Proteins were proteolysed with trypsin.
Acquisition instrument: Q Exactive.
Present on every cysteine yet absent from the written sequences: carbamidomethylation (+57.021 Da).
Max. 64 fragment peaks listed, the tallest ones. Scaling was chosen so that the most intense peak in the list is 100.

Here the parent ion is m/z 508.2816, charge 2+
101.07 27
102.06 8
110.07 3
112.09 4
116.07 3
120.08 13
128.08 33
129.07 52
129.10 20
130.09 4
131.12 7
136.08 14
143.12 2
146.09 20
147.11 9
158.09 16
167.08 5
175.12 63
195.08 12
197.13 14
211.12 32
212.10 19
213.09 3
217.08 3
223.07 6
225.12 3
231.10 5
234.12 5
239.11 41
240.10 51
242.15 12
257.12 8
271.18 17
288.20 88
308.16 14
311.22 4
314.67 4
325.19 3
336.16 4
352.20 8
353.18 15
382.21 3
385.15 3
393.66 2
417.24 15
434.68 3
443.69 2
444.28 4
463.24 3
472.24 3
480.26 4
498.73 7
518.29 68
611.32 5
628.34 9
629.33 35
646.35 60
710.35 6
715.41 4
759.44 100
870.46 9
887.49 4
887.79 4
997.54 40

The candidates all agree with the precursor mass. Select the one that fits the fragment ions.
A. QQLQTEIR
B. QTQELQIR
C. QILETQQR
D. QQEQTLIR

It's A: QQLQTEIR.

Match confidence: confident
Fragment matches:
m/z 175.12: y1 +R
m/z 288.20: y2 +I
m/z 417.24: y3 +E
m/z 518.29: y4 +T
m/z 646.35: y5 +Q
m/z 759.44: y6 +L
m/z 887.49: y7 +Q
m/z 257.12: b2 +QQ
m/z 158.09: y1-NH3
m/z 271.18: y2-NH3
m/z 628.34: y5-H2O
m/z 629.33: y5-NH3
m/z 314.67: y5-H2O²⁺
m/z 870.46: y7-NH3
m/z 239.11: b2-H2O
m/z 240.10: b2-NH3
m/z 352.20: b3-H2O
m/z 353.18: b3-NH3
m/z 480.26: b4-H2O
m/z 710.35: b6-H2O
m/z 101.07: a1
m/z 213.09: int. TE-H2O
m/z 231.10: int. TE
m/z 242.15: int. QL
m/z 472.24: int. LQTE
m/z 102.06: E immonium
m/z 112.09: R-NH3 immonium